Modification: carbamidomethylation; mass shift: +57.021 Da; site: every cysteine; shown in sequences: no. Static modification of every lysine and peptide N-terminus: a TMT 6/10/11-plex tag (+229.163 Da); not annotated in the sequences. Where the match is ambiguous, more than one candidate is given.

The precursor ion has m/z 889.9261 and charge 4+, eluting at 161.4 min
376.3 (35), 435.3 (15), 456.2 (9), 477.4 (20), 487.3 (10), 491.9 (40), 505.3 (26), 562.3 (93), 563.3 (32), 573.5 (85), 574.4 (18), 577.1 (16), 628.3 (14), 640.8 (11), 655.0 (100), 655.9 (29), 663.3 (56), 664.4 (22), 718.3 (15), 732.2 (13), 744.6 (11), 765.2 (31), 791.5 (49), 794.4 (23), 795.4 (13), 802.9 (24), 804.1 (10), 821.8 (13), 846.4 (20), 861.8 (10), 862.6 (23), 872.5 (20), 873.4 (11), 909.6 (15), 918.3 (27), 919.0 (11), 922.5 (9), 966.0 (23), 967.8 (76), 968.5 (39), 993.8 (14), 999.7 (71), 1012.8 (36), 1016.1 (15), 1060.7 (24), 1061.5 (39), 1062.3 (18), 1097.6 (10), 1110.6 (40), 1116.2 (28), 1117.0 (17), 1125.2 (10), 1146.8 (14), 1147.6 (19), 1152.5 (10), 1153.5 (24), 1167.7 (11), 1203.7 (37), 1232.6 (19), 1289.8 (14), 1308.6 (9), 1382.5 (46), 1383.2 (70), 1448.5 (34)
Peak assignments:
376.3 y1
435.3 b5^2+
487.3 y2-H2O
491.9 b6^2+
505.3 y2
562.3 y3
563.3 y3 M+1
573.5 b7^2+
655.0 b8^2+
663.3 y4
664.4 y4 M+1
794.4 y5
795.4 y5 M+1
861.8 y14^2+ or b13^2+
918.3 b14^2+ or y15^2+
967.8 b15^2+
1060.7 b17^2+
1125.2 y20^2+
1308.6 b8
1382.5 b23^2+
Ranked matches:
- HGVCWIYYPDGGSLVGEVNEDGEMTGEK (probable, 90%)
Modified residues: only the fixed ones; Monoisotopic mass: 3555.6692 Da; Species: Homo sapiens

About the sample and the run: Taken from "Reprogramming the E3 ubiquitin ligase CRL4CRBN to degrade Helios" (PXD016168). The sample was obtained from Homo sapiens. The sample: run type: fraction series; strain: Jurkat; material: cells; health: T-cell acute lymphoblastic leukemia cell line; time: 4 hours; tmt channels: vehicle (DMSO) x3, ALV1 1 µM, ALV2 1 µM; fraction: 2. Proteolytic enzyme: trypsin. Which instrument and fragmentation? Orbitrap Fusion Lumos and CID. Fragments were measured at unit resolution, so match them within 0.5 m/z.